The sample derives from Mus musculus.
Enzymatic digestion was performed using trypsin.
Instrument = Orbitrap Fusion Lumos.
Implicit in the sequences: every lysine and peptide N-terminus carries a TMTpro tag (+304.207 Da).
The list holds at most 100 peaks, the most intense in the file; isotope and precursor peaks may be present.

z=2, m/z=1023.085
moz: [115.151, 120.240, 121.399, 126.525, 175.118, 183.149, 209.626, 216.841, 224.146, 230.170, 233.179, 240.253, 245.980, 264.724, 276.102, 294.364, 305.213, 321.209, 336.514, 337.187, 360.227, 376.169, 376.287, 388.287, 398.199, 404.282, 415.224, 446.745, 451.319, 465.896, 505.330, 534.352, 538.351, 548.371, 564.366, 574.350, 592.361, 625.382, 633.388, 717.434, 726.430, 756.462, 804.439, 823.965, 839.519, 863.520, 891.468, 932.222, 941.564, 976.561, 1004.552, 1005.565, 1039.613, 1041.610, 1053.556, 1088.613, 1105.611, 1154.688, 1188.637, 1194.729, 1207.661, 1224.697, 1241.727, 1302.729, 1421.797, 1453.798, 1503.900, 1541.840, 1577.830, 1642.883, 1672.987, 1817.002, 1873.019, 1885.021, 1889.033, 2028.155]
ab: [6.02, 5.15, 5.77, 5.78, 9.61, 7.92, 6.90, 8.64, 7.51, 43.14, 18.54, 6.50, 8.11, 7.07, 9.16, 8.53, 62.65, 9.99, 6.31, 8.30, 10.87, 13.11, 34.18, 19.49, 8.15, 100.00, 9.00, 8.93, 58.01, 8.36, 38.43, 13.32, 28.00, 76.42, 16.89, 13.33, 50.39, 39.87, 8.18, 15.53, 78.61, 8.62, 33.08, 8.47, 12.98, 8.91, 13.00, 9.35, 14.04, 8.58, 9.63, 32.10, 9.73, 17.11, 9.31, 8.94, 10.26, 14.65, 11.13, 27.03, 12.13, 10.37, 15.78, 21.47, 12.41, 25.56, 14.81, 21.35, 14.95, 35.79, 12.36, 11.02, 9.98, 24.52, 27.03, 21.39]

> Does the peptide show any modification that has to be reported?
No reportable modification.

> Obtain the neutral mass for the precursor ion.
2044.155 Da, where the mass equals 2 times (m/z − 1.00728).

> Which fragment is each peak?
mz,ion
404.282,b1
726.430,y4
305.213,tag ion
451.319,y1
592.361,b3
625.382,y3
505.330,b2
376.287,a1
804.439,b5
538.351,y2
1453.798,y11
1041.610,y7
564.366,a3
1241.727,y9
1154.688,y8
574.350,b3-H2O
891.468,b6
839.519,y5
1188.637,b9-H2O
1224.697,y9-NH3
1105.611,b8
1004.552,b7
976.561,a7

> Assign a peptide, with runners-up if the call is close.
VTSPDSLTTITSSK
Posterior probability: 0.99

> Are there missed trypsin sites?
Missed sites: 0.

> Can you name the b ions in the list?
b1, b2, b3, b5, b6, b7 and b8.